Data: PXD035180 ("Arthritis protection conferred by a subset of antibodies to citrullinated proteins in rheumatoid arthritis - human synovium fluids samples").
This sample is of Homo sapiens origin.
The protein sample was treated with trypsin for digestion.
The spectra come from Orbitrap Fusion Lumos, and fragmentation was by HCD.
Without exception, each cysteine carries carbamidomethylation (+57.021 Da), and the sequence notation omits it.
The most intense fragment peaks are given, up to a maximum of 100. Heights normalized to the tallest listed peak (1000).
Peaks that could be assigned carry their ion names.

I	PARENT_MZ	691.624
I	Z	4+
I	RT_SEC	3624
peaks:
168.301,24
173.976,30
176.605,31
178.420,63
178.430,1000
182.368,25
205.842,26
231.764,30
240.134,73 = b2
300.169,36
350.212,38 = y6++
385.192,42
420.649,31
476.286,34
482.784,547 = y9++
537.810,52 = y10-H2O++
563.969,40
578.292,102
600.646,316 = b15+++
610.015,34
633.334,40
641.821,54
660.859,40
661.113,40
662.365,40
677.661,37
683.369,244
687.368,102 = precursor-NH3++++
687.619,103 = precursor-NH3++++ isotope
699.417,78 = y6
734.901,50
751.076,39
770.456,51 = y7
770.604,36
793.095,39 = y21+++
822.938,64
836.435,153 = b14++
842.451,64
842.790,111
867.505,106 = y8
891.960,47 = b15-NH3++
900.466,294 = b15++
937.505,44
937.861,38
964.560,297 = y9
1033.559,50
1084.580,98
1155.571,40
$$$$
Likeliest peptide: [-17.0265]-QKFQSVFTVTRQTHQPPAPNSLIR (prob. 90%)
Mods: cyclisation to pyroglutamate on the N-terminus; Molecular formula: C124H195N37O35; Explained intensity: 46%; Bonds covered: 7 of 23; Precursor neutral mass: 2762.467 Da; Order not fixed by the main ion series: Q1-K2, Q4-H14, P19-R24